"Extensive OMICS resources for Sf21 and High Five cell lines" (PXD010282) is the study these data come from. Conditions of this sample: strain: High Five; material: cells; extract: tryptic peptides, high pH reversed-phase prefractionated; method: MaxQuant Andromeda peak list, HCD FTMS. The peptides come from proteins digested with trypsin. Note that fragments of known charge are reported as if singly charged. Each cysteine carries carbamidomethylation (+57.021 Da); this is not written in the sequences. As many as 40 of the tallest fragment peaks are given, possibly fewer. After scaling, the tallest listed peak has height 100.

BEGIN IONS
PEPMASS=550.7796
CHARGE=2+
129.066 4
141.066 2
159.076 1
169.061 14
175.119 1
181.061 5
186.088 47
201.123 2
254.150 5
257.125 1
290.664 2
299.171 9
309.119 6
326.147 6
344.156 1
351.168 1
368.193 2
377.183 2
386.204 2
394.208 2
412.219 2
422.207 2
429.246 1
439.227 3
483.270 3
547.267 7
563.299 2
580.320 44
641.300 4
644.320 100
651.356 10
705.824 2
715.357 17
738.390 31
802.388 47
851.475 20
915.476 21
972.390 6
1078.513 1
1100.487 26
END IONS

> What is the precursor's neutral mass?
The m/z less the proton mass (1.00728), all multiplied by 2, is 1099.545 Da.

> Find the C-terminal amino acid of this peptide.
R, that is, arginine.

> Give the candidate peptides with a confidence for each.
{"GQLSAPPQM(+15.99)R": "99%"}

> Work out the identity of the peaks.
141.066 -> int(SA-18) | 159.076 -> int(SA) | 169.061 -> b2-17 | 175.119 -> y1 | 186.088 -> b2 | 201.123 -> int(LS) | 299.171 -> b3 | 368.193 -> b4-18 | 386.204 -> b4 | 394.208 -> int(APPQ) | 439.227 -> b5-18 | 483.270 -> y4-64 | 547.267 -> y4 | 580.320 -> y5-64 | 644.320 -> y5 | 651.356 -> y6-64 | 715.357 -> y6 | 738.390 -> y7-64 | 802.388 -> y7 | 851.475 -> y8-64 | 915.476 -> y8

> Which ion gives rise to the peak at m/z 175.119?
Ion y1 is the peak at m/z 175.119: the last residue (R), charge 1+.